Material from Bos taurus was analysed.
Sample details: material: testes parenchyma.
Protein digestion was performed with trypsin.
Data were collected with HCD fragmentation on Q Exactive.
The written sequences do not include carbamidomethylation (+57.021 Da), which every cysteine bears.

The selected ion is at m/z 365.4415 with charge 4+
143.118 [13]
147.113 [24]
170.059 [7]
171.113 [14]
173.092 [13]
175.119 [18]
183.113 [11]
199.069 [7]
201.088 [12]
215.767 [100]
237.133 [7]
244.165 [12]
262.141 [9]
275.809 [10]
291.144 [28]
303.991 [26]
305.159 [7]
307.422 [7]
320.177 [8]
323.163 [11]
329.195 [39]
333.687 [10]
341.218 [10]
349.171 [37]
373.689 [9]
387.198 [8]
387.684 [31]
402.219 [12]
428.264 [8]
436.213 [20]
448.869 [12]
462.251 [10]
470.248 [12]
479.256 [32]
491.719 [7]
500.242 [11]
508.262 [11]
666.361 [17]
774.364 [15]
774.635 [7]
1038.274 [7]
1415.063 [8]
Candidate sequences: {"VAETTPGHHTVPGR": "confident, 99%"}
Modifications: none
Molecular formula: C62H99N21O20
Error: -0.4 ppm
Explained intensity: 27%
Cleavages seen: 8 of 13
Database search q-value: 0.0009
Protein match: Pericentriolar material 1 (PCM1, A0A3Q1LX22)
Residues: 425-438
Order not shown by the fragments: V1-A2, P6-G7, H9-T10, P12-G13
Annotation: {"143.118": "a2", "171.113": "b2", "175.119": "y1", "329.195": "y3", "333.687": "y6^2", "387.198": "y11^3", "402.219": "y7^2", "428.264": "y4", "470.248": "y9-H2O^2", "479.256": "y9^2", "666.361": "y6"}